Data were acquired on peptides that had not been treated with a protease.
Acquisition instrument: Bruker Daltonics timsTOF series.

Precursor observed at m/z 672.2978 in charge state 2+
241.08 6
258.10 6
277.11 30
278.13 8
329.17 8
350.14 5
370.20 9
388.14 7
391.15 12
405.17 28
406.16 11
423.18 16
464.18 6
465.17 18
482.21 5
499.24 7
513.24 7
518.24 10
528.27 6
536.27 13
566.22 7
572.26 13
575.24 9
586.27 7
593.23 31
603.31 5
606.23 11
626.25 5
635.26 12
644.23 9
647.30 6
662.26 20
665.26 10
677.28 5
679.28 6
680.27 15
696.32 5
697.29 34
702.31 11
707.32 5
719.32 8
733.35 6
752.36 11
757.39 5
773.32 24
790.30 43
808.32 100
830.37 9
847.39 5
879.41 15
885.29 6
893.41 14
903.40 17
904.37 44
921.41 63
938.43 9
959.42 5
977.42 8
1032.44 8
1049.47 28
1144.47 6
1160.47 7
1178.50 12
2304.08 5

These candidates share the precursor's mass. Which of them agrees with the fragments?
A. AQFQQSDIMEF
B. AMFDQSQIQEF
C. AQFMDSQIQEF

B (AMFDQSQIQEF). b and y ion matches: 4 for A, 11 for B and 9 for C.

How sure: confident
Peak annotations: 423.18: y3, 536.27: y4, 879.41: y7, 350.14: b3, 465.17: b4, 593.23: b5, 680.27: b6, 808.32: b7, 921.41: b8, 1049.47: b9, 1178.50: b10, 277.11: y2-H2O, 405.17: y3-H2O, 406.16: y3-NH3, 647.30: y5-NH3, 733.35: y6-H2O, 977.42: y8-NH3, 662.26: b6-H2O, 790.30: b7-H2O, 903.40: b8-H2O, 904.37: b8-NH3, 1032.44: b9-NH3, 1160.47: b10-H2O, 893.41: a8, 258.10: QE internal, 329.17: SQI internal, 391.15: FDQ internal, 499.24: QIQE internal